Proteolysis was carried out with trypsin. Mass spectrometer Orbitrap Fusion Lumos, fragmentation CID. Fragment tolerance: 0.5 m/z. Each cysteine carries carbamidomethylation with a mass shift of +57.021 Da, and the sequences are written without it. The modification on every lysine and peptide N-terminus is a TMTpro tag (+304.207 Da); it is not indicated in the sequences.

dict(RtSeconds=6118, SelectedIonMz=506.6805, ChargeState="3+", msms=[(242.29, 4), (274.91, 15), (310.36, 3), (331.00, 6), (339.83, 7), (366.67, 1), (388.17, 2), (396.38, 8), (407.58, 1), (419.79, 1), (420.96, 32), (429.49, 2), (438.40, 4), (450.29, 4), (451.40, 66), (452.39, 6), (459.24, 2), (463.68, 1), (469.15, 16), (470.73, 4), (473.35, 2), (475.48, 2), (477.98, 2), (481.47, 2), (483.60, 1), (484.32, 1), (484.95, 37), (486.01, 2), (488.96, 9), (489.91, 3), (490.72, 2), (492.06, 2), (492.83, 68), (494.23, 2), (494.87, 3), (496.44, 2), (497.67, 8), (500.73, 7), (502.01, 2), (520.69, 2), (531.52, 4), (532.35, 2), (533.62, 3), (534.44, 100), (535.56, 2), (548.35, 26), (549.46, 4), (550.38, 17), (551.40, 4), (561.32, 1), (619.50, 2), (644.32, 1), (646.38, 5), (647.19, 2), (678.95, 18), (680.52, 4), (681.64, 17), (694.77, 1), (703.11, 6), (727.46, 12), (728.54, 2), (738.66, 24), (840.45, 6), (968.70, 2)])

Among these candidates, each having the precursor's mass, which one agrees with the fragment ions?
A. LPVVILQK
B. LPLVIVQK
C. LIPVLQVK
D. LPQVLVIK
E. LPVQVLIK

Answer: C

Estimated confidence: 99%
Fragment assignments: 339.83 (y3^2+); 396.38 (y4^2+); 420.96 (b5^2+); 451.40 (y1); 452.39 (y1 isotope); 484.95 (b6^2+); 494.23 (y6^2+); 531.52 (b2); 534.44 (b7^2+); 550.38 (y2); 551.40 (y2 isotope); 727.46 (b4); 728.54 (b4 isotope); 840.45 (b5)